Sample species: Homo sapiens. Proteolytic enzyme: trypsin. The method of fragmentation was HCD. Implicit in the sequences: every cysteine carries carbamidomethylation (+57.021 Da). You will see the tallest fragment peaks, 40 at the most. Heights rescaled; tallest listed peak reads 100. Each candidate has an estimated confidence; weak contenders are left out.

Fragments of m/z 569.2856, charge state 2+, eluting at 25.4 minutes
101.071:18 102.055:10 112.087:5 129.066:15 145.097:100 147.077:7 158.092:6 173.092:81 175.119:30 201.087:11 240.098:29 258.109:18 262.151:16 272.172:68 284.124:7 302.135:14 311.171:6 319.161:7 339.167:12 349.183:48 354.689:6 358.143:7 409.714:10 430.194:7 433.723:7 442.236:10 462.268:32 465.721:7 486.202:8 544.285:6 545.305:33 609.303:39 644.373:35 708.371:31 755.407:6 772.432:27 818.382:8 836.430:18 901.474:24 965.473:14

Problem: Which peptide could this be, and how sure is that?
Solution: TAEQVM(+15.99)ISSR, 0.99

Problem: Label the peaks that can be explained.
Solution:
a2 145.097
b2 173.092
y3 349.183
y5 609.303
y6-CH4SO 644.373
y5-CH4SO 545.305
y4 462.268
y6 708.371
y1 175.119
EQ-H2O internal 240.098
y7-CH4SO 772.432
y8-CH4SO 901.474
y7 836.430
imm Q 101.071
EQ internal 258.109
y2 262.151
b3 302.135
y8 965.473
AE internal 201.087
imm E 102.055
y7-H2O++ 409.714
b4 430.194
b3-H2O 284.124
y6++ 354.689
y1-NH3 158.092
imm R-NH3 112.087

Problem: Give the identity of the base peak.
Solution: Assignment for m/z 145.097: a2, i.e. the first 2 residues (TA), charge 1+, minus CO.

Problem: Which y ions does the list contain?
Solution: y1, y2, y3, y4, y5, y6, y7 and y8.

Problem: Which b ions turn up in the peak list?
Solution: b2, b3 and b4.

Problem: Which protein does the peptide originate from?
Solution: Flavin-containing monooxygenase 3 (FMO3, P31513), residues 206 to 215.